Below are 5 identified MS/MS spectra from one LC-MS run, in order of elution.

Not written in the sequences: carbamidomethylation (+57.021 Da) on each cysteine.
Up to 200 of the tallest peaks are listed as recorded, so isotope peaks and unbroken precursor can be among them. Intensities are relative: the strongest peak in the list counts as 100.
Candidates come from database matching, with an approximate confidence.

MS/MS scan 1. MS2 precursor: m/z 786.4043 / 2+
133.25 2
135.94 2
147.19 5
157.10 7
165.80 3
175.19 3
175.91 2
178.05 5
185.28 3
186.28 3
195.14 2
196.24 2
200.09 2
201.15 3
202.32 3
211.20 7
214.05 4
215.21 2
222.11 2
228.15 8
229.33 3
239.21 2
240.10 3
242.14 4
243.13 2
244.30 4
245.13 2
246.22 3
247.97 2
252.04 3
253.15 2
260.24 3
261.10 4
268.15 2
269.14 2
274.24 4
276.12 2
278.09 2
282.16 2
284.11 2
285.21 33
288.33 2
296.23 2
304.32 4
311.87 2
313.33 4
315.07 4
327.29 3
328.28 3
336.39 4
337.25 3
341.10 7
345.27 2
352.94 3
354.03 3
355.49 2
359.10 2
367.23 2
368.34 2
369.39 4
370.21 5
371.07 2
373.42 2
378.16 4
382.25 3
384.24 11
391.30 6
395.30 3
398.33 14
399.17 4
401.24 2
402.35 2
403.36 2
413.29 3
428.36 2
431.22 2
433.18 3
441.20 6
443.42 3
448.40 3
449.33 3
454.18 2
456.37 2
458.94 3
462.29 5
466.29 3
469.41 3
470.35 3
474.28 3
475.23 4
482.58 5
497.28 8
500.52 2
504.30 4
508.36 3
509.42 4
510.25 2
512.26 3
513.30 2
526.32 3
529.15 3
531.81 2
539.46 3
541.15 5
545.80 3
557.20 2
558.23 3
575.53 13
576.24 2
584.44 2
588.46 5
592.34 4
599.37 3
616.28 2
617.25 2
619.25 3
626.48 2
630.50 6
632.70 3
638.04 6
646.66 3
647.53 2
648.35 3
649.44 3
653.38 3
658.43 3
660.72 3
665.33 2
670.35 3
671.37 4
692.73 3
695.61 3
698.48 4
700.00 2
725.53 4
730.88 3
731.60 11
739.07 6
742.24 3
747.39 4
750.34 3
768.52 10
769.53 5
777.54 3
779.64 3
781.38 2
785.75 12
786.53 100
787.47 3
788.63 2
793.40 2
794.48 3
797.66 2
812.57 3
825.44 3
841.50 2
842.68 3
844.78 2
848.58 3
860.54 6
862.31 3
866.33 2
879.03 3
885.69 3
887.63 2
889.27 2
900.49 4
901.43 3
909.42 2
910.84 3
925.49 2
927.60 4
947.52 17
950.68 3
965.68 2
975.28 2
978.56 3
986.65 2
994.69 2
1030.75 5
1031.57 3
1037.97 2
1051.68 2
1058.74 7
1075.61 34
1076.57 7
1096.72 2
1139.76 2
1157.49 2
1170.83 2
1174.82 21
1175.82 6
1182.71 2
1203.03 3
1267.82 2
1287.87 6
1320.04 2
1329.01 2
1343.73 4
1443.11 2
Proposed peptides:
#1 GVQIVQSEGVAAEER (prob. 99%)
Theoretical neutral mass: 1570.7951 Da; Residues the ladder does not order: G1-V2, G9-V10
Peak annotations: 175.19 -> y(1) | 304.32 -> y(2) | 433.18 -> y(3) | 504.30 -> y(4) | 575.53 -> y(5) | 731.60 -> y(7) | 860.54 -> y(8) | 947.52 -> y(9) | 1075.61 -> y(10) | 1174.82 -> y(11) | 1287.87 -> y(12) | 157.10 -> b(2) | 285.21 -> b(3) | 398.33 -> b(4) | 497.28 -> b(5) | 841.50 -> b(8) | 1139.76 -> b(12) | 268.15 -> b(3)-NH3 | 1051.68 -> b(11)-NH3 | 469.41 -> a(5) | 399.17 -> b(4) iso1 | 1076.57 -> y(10) iso1 | 1175.82 -> y(11) iso1

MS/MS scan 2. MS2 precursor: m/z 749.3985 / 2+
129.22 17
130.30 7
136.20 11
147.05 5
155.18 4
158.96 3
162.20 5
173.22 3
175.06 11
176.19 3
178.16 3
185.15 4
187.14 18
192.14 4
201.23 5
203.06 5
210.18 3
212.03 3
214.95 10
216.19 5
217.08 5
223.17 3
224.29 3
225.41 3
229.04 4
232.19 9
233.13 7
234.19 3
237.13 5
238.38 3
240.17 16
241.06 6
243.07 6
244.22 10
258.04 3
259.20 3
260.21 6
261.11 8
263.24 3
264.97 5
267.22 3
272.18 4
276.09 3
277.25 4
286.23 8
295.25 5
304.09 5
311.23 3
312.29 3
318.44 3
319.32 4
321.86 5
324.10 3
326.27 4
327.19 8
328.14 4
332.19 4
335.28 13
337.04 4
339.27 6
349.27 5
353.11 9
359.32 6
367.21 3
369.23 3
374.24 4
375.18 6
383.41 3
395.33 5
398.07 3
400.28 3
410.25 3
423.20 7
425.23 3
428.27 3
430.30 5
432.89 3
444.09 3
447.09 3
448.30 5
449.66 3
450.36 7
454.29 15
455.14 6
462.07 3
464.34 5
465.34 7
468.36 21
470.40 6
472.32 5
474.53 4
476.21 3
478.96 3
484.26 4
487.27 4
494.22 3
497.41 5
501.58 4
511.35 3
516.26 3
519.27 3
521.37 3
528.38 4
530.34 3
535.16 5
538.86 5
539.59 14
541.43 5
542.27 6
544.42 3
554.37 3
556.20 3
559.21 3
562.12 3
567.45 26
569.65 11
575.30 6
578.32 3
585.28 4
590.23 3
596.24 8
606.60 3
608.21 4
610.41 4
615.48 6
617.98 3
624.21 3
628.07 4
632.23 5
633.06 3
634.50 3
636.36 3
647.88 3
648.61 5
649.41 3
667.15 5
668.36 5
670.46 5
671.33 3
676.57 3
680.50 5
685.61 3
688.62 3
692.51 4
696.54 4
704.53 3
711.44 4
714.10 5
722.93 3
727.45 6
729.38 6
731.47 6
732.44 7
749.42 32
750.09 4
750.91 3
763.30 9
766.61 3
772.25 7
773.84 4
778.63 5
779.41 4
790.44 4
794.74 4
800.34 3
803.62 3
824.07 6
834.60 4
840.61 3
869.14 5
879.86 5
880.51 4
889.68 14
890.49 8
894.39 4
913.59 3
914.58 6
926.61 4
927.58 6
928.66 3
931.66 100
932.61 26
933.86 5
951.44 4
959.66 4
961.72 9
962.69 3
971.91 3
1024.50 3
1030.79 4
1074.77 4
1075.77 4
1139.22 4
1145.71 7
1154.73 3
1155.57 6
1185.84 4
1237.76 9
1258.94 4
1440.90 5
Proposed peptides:
#1 [-17.0265]-QKIDVPADSTITAR (prob. 99%)
Theoretical neutral mass: 1496.7835 Da; Residues the ladder does not order: Q1-K2, P6-A7, D8-A13
Peak annotations: 175.06 -> y(1) | 763.30 -> y(7) | 931.66 -> y(9) | 240.17 -> b(2) | 353.11 -> b(3) | 468.36 -> b(4) | 567.45 -> b(5) | 223.17 -> b(2)-NH3 | 335.28 -> b(3)-H2O | 450.36 -> b(4)-H2O | 932.61 -> y(9) iso1

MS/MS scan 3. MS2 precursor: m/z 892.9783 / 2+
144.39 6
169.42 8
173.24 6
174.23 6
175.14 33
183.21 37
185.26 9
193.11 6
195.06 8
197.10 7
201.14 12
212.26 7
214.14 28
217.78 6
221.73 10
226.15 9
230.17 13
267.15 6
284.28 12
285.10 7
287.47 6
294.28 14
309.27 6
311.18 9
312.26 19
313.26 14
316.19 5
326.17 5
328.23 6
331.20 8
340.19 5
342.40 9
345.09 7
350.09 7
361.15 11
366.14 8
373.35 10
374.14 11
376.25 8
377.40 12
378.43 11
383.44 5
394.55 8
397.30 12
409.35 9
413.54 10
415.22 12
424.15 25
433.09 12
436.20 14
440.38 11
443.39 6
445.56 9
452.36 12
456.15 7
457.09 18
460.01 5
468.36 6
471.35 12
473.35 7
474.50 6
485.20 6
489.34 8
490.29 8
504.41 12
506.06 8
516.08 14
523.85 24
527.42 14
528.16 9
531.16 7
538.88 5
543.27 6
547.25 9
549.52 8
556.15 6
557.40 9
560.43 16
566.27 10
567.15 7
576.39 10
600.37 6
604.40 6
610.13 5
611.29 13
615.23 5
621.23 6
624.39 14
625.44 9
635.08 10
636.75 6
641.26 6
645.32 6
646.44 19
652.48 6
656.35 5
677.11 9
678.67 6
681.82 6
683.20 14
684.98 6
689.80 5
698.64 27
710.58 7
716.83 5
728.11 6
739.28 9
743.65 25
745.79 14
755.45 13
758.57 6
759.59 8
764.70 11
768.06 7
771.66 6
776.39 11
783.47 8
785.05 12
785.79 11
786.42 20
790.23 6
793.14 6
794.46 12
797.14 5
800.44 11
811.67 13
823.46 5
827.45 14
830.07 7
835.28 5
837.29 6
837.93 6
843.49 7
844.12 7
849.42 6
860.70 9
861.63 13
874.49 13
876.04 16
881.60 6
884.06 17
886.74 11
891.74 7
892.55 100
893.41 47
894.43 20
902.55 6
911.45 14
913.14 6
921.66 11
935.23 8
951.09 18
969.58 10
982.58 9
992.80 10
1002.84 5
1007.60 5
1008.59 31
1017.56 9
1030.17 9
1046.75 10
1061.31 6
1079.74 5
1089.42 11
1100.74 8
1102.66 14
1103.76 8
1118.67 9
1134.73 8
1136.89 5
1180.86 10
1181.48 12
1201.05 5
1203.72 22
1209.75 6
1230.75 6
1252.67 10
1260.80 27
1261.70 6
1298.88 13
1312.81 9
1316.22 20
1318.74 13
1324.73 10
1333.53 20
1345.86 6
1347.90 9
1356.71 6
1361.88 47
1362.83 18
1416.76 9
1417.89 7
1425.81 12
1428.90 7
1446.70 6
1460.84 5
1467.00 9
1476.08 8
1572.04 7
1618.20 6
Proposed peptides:
#1 VNPITGTGNATLSADVVR (prob. 99%)
Theoretical neutral mass: 1783.9428 Da; Residues the ladder does not order: V1-N2, G8-A10, S13-D15
Peak annotations: 175.14 -> y(1) | 373.35 -> y(3) | 646.44 -> y(6) | 759.59 -> y(7) | 860.70 -> y(8) | 1102.66 -> y(11) | 1203.72 -> y(12) | 1260.80 -> y(13) | 1361.88 -> y(14) | 1572.04 -> y(16) | 786.42 -> y(16)++ | 214.14 -> b(2) | 311.18 -> b(3) | 424.15 -> b(4) | 683.20 -> b(7) | 197.10 -> b(2)-NH3 | 294.28 -> b(3)-NH3 | 1008.59 -> b(11)-H2O | 884.06 -> prec-H2O++ | 1103.76 -> y(11) iso1 | 1261.70 -> y(13) iso1 | 1362.83 -> y(14) iso1

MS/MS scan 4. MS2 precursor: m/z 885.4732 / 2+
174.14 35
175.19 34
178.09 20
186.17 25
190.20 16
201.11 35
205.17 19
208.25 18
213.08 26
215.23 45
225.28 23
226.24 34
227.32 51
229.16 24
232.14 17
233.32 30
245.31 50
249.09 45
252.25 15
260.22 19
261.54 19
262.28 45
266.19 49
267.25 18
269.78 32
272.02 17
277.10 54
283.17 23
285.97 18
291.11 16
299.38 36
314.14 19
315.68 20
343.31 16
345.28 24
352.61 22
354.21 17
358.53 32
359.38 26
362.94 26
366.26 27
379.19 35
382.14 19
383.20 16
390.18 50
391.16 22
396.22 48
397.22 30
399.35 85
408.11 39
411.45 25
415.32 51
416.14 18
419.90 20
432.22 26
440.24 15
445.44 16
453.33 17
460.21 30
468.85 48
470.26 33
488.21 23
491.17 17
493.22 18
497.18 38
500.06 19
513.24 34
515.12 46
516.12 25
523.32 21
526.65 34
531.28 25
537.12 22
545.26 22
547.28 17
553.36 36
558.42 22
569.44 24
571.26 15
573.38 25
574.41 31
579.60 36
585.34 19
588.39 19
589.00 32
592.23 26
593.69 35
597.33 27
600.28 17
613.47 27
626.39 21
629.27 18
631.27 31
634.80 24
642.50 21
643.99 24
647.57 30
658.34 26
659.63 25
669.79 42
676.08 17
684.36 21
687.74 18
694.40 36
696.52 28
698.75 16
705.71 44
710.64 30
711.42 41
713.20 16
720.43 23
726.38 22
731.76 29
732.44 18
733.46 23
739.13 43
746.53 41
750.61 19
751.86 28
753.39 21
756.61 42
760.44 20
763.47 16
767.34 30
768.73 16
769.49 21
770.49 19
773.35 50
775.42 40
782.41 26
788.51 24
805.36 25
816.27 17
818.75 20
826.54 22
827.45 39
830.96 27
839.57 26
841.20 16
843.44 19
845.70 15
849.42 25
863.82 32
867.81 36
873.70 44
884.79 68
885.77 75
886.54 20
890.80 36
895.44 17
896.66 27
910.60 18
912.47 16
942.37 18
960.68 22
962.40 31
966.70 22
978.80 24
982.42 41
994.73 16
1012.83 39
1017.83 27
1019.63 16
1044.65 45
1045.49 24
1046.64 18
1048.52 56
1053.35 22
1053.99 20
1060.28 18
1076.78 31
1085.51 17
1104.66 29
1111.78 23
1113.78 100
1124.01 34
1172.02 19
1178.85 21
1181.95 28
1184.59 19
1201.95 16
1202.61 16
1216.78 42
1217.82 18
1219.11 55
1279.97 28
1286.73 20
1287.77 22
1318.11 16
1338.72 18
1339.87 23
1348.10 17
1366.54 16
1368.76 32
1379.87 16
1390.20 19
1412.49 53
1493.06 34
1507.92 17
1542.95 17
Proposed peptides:
#1 VDAELETANAGGAVIAIR (prob. 90%)
Theoretical neutral mass: 1768.9319 Da; Residues the ladder does not order: V1-D2, A3-E4, L5-E6, A8-N9, A13-R18
Peak annotations: 642.50 -> y(6) | 756.61 -> y(8) | 827.45 -> y(9) | 1012.83 -> y(11) | 1113.78 -> y(12) | 215.23 -> b(2) | 415.32 -> b(4) | 416.14 -> b(4) iso1

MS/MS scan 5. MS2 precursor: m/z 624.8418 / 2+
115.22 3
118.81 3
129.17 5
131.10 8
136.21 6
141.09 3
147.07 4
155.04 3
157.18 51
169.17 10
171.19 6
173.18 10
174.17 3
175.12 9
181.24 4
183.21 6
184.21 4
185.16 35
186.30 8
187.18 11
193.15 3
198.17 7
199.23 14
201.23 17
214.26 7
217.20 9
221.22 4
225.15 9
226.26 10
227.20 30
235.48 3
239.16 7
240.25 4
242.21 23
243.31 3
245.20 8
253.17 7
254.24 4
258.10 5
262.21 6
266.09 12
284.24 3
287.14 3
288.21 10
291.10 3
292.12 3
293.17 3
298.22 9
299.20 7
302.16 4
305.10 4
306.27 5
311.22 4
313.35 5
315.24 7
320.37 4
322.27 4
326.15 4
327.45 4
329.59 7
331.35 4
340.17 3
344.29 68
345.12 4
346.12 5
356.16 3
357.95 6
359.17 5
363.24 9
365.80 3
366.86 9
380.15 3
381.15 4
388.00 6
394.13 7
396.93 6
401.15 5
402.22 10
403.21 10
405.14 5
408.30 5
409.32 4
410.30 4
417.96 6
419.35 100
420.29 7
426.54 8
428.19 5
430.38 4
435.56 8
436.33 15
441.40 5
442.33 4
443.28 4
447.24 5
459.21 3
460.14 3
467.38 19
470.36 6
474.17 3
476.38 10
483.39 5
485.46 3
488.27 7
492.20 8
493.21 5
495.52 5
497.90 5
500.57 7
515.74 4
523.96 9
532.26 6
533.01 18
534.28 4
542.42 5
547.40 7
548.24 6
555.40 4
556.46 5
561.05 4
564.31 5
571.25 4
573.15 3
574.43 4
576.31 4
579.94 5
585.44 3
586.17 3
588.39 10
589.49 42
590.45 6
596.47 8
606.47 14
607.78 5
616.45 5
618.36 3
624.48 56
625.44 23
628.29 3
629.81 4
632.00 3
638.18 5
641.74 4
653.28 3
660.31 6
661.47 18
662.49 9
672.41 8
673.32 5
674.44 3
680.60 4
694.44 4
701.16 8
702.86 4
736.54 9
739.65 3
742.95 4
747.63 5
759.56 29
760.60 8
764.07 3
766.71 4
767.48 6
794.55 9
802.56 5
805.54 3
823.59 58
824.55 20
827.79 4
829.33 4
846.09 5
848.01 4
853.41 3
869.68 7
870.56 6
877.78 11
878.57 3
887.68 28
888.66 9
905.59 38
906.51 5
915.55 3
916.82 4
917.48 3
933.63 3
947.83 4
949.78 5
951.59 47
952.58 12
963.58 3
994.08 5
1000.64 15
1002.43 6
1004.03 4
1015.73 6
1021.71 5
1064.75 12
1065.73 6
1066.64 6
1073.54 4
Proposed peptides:
#1 ALLQSM[+15.9949]GLPFR (prob. 99%)
Theoretical neutral mass: 1247.6696 Da; Residues the ladder does not order: A1-L2, G7-L8
Peak annotations: 175.12 -> y(1) | 322.27 -> y(2) | 419.35 -> y(3) | 589.49 -> y(5) | 736.54 -> y(6) | 823.59 -> y(7) | 951.59 -> y(8) | 476.38 -> y(8)++ | 1064.75 -> y(9) | 533.01 -> y(9)++ | 185.16 -> b(2) | 298.22 -> b(3) | 805.54 -> y(7)-H2O | 157.18 -> a(2) or y(1)-H2O | 420.29 -> y(3) iso1 | 590.45 -> y(5) iso1 | 824.55 -> y(7) iso1 | 952.58 -> y(8) iso1 | 1065.73 -> y(9) iso1

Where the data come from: Proteins were digested with trypsin. MS/MS fragmentation: HCD. Expect fragment mass errors of up to 0.5 m/z.